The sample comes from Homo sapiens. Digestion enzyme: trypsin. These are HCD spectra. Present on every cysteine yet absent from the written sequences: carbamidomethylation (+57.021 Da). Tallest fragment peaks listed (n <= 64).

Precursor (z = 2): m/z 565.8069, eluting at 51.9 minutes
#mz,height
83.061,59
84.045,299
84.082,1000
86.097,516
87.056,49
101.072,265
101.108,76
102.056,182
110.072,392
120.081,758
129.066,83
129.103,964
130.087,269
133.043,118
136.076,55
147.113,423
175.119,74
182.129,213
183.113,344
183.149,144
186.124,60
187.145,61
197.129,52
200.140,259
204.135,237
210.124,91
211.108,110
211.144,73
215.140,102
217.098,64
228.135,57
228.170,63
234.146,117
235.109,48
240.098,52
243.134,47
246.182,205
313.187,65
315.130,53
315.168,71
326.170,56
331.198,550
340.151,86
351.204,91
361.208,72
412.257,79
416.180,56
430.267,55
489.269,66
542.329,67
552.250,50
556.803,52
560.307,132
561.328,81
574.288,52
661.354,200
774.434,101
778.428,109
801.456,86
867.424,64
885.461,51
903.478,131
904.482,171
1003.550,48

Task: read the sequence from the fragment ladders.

The precursor has m/z 565.8069 and charge 2+, which gives a neutral mass of 1129.599 Da.

y-ion series, C-terminus onward, starting at 19.018 (water plus a proton):
y1 147.113: +128.095 = K
y2 246.182: +99.069 = V
y3 361.208: +115.026 = D
y4 489.269: +128.061 = Q
y5 560.307: +71.038 = A
y6 661.354: +101.047 = T
y7 774.434: +113.080 = L/I
y8 903.478: +129.044 = E
From the final y ion to the full peptide (MH+): 227.13 = a gap (could be A + R, or L/I + N, or Q + V, in either order)

What the steps support is [227.13]ELTAQDVK; they leave the rest open. L = Leu or Ile.

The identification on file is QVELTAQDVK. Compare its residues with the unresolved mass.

QV accounts for the 227.13 gap (calc. 227.127).
Calculated mass 1129.598 Da; observed 1129.599 Da.

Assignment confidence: almost certain
Annotation:
- y1+, 147.113
- y2+, 246.182
- y3+, 361.208
- y4+, 489.269
- y5+, 560.307
- y6+, 661.354
- y7+, 774.434
- y8+, 903.478
- b2+, 228.135
- y1-H2O+, 129.103
- y1-NH3+, 130.087
- y2-H2O+, 228.170
- y8-H2O+, 885.461
- b2-H2O+, 210.124
- b2-NH3+, 211.108
- b3-NH3+, 340.151
- b8-H2O+, 867.424
- a1+, 101.072
- a2+, 200.140
- parent-H2O++, 556.803
- internal-AQD, 315.130
- internal-TAQD, 416.180
- imm(E-H2O), 84.045
- imm(K-NH3), 84.082
- imm(L/I), 86.097
- imm(K), 101.108
- imm(E), 102.056